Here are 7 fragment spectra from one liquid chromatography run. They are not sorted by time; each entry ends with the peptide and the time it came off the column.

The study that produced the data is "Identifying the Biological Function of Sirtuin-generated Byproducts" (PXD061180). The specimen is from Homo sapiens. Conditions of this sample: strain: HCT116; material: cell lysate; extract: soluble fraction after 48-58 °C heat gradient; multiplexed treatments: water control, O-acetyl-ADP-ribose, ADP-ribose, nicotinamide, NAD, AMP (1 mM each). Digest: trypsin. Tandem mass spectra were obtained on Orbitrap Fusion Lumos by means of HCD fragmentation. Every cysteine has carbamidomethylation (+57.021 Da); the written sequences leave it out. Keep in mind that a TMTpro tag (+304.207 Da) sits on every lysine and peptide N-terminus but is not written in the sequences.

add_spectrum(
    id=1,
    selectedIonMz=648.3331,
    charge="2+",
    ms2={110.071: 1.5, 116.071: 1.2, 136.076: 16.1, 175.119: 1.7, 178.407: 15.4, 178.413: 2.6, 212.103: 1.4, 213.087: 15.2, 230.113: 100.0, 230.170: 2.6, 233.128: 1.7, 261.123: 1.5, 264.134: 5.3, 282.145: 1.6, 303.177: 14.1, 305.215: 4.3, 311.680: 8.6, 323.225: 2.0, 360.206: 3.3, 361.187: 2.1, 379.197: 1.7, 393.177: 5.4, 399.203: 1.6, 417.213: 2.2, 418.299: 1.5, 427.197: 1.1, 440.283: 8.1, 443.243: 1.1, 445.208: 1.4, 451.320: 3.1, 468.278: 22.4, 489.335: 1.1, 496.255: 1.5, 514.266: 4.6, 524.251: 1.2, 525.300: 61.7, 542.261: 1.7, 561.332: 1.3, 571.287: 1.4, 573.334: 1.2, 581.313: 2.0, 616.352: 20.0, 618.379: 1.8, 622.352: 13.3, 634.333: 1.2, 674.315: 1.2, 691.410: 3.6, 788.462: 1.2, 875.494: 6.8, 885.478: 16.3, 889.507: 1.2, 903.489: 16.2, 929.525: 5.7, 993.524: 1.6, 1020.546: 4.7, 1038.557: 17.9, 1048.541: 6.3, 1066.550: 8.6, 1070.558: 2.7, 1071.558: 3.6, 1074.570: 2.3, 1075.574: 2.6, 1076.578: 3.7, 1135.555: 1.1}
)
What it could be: {"YGPPPSYPN": 0.98}
Explained peaks:
m/z 230.11: y2
m/z 525.30: b2
m/z 468.28: b1
m/z 1038.56: a7
m/z 885.48: b6-H2O
m/z 903.49: b6
m/z 136.08: Imm-Y
m/z 213.09: y2-NH3
m/z 622.35: b3
m/z 1066.55: b7
m/z 440.28: a1
m/z 875.49: a6
m/z 1048.54: b7-H2O
m/z 393.18: y3
m/z 264.13: int. PPS-H2O
m/z 305.22: whole tag
m/z 233.13: int. YP-CO
m/z 542.26: int. PPPSY
m/z 379.20: int. PPPS
m/z 282.15: int. PPS
m/z 261.12: int. YP
m/z 445.21: int. PPSY
m/z 212.10: y2-H2O
m/z 674.32: y6
tR = 19.7 min

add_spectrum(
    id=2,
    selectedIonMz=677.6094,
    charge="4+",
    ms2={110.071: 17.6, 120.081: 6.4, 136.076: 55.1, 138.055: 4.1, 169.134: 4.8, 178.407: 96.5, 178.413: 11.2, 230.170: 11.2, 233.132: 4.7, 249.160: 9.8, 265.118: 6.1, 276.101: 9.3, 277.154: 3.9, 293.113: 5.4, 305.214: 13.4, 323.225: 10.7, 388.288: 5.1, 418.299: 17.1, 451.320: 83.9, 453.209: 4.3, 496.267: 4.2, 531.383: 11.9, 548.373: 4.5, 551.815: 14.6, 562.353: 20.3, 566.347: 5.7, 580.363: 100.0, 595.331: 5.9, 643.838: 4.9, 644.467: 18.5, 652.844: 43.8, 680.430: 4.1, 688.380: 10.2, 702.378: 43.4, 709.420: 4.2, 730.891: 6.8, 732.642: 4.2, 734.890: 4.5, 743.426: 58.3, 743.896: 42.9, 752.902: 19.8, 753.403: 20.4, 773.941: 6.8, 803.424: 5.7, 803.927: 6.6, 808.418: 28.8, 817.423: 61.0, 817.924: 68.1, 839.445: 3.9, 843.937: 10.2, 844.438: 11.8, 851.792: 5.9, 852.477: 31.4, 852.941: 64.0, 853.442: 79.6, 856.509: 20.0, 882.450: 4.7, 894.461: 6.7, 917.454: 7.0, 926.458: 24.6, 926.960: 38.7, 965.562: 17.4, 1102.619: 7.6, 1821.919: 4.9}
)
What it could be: {"LYVGDLHSDVTEAM[Oxidation]LYEK": 0.99}
Explained peaks:
m/z 580.36: y2
m/z 451.32: y1
m/z 853.44: b13 2+ 13C
m/z 817.92: b12 2+ 13C
m/z 852.94: b13 2+
m/z 817.42: b12 2+
m/z 743.43: y3
m/z 136.08: Imm-Y
m/z 652.84: b9 2+
m/z 702.38: b10 2+
m/z 743.90: b11-H2O 2+
m/z 926.96: b14 2+ 13C
m/z 852.48: b5
m/z 808.42: b12-H2O 2+
m/z 926.46: b14 2+
m/z 753.40: b11 2+ 13C
m/z 562.35: y2-H2O
m/z 856.51: y4
m/z 752.90: b11 2+
m/z 110.07: Imm-H
m/z 965.56: b6
m/z 418.30: b1
m/z 551.82: b7 2+
m/z 305.21: whole tag
m/z 844.44: b13-H2O 2+ 13C
m/z 843.94: b13-H2O 2+
m/z 249.16: int. LY-CO
m/z 1102.62: b7
m/z 917.45: b14-H2O 2+
m/z 265.12: int. YE-CO
m/z 595.33: b8 2+
m/z 293.11: int. YE
m/z 643.84: b9-H2O 2+
m/z 453.21: int. DLHS
m/z 680.43: b3
m/z 277.15: int. LY
tR = 64.7 min

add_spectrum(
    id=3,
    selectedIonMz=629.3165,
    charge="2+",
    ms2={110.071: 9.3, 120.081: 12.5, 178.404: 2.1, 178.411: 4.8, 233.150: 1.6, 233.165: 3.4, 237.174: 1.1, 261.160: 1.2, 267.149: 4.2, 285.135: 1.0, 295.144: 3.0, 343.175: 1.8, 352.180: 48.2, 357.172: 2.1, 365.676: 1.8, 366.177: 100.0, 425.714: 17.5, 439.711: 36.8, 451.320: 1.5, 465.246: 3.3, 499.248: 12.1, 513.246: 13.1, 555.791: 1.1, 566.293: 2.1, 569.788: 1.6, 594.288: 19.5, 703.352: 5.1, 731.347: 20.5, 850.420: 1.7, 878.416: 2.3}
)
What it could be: {"CEHFFLT": 0.99}
Explained peaks:
m/z 439.71: b4 2+
m/z 731.35: b3
m/z 594.29: b2
m/z 513.25: b5 2+
m/z 120.08: Imm-F
m/z 110.07: Imm-H
m/z 703.35: a3
m/z 465.25: b1
m/z 878.42: b4
m/z 566.29: a2
m/z 850.42: a4
m/z 233.15: y2
m/z 569.79: b6 2+
tR = 43.3 min

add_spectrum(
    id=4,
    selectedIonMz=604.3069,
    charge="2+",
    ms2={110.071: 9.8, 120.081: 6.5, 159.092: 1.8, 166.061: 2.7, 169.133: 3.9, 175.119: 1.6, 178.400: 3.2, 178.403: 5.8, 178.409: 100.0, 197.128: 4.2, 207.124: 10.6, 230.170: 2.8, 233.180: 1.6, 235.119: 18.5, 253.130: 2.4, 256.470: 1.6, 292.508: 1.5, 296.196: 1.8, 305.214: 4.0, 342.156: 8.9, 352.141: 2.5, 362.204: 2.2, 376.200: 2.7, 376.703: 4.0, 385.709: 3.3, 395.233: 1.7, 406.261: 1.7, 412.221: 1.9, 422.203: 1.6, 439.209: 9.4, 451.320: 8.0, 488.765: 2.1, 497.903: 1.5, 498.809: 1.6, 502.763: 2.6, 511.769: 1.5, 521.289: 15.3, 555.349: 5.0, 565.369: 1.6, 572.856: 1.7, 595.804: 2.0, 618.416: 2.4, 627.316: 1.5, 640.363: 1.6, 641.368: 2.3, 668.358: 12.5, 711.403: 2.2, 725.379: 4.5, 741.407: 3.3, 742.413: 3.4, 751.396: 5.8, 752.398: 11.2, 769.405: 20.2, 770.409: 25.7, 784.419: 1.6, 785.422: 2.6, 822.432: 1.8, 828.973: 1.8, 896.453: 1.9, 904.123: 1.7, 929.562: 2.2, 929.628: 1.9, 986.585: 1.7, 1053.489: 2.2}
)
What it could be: {"TDFTPHW": 0.95}
Explained peaks:
m/z 769.41: b4
m/z 521.29: b2
m/z 668.36: b3
m/z 110.07: Imm-H
m/z 439.21: y3
m/z 342.16: y2
m/z 120.08: Imm-F
m/z 751.40: b4-H2O
m/z 305.21: whole tag
m/z 741.41: a4
m/z 159.09: Imm-W
m/z 406.26: b1
m/z 640.36: a3
tR = 40.3 min

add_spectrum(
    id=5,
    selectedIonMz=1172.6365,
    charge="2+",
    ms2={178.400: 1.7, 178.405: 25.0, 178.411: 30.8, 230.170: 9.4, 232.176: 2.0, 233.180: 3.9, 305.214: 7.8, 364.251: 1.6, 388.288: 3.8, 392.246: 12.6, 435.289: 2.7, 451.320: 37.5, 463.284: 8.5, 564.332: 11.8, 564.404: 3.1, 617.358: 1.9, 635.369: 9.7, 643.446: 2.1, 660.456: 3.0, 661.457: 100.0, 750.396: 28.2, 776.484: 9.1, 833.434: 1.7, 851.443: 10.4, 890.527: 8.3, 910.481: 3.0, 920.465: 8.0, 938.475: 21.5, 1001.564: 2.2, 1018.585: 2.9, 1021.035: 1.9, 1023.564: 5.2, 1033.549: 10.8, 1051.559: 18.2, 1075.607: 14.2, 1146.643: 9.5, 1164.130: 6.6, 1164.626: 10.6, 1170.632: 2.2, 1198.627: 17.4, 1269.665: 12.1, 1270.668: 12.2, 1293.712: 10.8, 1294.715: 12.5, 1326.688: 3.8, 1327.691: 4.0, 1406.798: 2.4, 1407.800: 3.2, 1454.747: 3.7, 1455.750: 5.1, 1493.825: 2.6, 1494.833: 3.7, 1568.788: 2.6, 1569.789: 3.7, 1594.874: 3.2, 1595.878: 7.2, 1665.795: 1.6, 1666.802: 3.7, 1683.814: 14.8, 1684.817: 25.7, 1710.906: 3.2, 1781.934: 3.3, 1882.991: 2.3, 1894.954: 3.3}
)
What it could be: {"SATADTSIFAGQNDPLK": 0.99}
Explained peaks:
m/z 661.46: y3
m/z 451.32: y1
m/z 750.40: b5
m/z 1684.82: b14 13C
m/z 938.48: b7
m/z 1051.56: b8
m/z 1198.63: b9
m/z 1683.81: b14
m/z 1075.61: y7
m/z 392.25: b1
m/z 1294.72: y9 13C
m/z 1270.67: b10 13C
m/z 1269.67: b10
m/z 564.33: b3
m/z 1033.55: b8-H2O
m/z 1293.71: y9
m/z 1164.63: p-NH3 2+ 13C
m/z 851.44: b6
m/z 635.37: b4
m/z 1146.64: y8
m/z 776.48: y4
m/z 463.28: b2
m/z 890.53: y5
m/z 920.47: b7-H2O
m/z 305.21: whole tag
m/z 1164.13: p-NH3 2+
m/z 1023.56: a8
m/z 1455.75: b12 13C
m/z 1327.69: b11 13C
m/z 1326.69: b11
m/z 1494.83: y11 13C
m/z 1666.80: b14-NH3
m/z 1569.79: b13 13C
m/z 1454.75: b12
m/z 1594.87: y12
m/z 1407.80: y10 13C
m/z 564.40: y2
m/z 910.48: a7
m/z 1018.59: y6
m/z 435.29: a2
m/z 1568.79: b13
m/z 1493.83: y11
m/z 1406.80: y10
m/z 1001.56: y6-NH3
m/z 1170.63: a9
m/z 643.45: y3-H2O
m/z 617.36: b4-H2O
m/z 833.43: b6-H2O
m/z 1665.80: b14-H2O
m/z 364.25: a1
tR = 54.5 min

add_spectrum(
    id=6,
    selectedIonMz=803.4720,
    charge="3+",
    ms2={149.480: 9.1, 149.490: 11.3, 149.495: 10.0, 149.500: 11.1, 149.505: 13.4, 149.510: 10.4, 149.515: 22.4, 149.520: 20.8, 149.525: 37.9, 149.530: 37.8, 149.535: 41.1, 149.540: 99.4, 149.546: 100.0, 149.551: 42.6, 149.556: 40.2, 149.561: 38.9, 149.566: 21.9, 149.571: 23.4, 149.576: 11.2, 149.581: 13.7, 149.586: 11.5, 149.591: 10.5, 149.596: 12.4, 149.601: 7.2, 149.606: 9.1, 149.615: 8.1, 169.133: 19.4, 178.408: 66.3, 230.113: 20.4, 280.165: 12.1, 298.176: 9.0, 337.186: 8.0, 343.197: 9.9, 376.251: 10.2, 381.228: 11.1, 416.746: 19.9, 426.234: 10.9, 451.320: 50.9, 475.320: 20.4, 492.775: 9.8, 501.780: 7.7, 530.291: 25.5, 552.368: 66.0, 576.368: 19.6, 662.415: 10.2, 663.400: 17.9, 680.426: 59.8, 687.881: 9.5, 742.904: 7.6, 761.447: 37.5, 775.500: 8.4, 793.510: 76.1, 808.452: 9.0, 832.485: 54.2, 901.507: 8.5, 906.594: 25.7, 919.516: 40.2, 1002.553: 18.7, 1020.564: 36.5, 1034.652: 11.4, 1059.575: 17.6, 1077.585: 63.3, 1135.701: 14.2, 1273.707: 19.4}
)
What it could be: {"AVTGQASTGPVTQIIQTK": 0.99}
Explained peaks:
m/z 793.51: y4
m/z 552.37: y2
m/z 1077.59: b9
m/z 680.43: y3
m/z 832.49: b6
m/z 451.32: y1
m/z 919.52: b7
m/z 761.45: b5
m/z 1020.56: b8
m/z 906.59: y5
m/z 475.32: b2
m/z 230.11: int. TQ
m/z 576.37: b3
m/z 1273.71: b11
m/z 1002.55: b8-H2O
m/z 663.40: y3-NH3
m/z 1059.58: b9-H2O
m/z 1135.70: y7
m/z 280.17: int. PVT-H2O
m/z 1034.65: y6
m/z 426.23: int. PVTQ
m/z 376.25: b1
m/z 662.42: y3-H2O
m/z 343.20: int. TQI
m/z 298.18: int. PVT
m/z 901.51: b7-H2O
m/z 775.50: y4-H2O
tR = 54.0 min

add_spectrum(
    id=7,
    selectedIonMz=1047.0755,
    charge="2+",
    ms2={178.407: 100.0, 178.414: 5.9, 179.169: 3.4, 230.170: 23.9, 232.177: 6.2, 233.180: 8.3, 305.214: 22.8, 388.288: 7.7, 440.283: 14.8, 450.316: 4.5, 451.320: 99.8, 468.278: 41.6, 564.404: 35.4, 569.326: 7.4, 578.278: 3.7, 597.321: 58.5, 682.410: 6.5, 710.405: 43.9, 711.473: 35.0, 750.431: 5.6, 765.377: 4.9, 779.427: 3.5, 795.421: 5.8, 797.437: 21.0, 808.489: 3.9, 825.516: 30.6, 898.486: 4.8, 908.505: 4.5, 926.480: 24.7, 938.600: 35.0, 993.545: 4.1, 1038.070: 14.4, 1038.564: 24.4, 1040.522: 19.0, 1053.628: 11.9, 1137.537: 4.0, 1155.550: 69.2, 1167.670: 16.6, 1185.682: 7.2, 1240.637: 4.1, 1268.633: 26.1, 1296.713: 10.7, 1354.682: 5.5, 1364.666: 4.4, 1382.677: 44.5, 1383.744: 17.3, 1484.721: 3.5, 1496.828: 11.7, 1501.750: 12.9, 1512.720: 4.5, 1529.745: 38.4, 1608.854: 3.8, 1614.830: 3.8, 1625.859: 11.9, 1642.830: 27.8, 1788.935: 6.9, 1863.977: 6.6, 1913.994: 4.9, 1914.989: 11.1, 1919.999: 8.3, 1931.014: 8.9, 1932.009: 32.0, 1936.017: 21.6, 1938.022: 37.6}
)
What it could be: {"YELSENDLNFIK": 0.99}
Explained peaks:
m/z 451.32: y1
m/z 1155.55: b7
m/z 597.32: b2
m/z 1382.68: b9
m/z 710.41: b3
m/z 468.28: b1
m/z 1529.75: b10
m/z 564.40: y2
m/z 711.47: y3
m/z 938.60: y5
m/z 825.52: y4
m/z 1642.83: b11
m/z 1268.63: b8
m/z 926.48: b5
m/z 1038.56: p-NH3 2+
m/z 305.21: whole tag
m/z 797.44: b4
m/z 1040.52: b6
m/z 1383.74: y9
m/z 1167.67: y7
m/z 440.28: a1
m/z 1038.07: p-H2O 2+
m/z 1501.75: a10
m/z 1053.63: y6
m/z 1625.86: y11
m/z 1496.83: y10
m/z 1296.71: y8
m/z 569.33: a2
m/z 682.41: a3
m/z 1354.68: a9
m/z 898.49: a5
m/z 1512.72: b10-NH3
m/z 1364.67: b9-H2O
m/z 1240.64: a8
m/z 1137.54: b7-H2O
m/z 808.49: y4-NH3
m/z 1608.85: y11-NH3
m/z 1614.83: a11
m/z 779.43: b4-H2O
tR = 73.3 min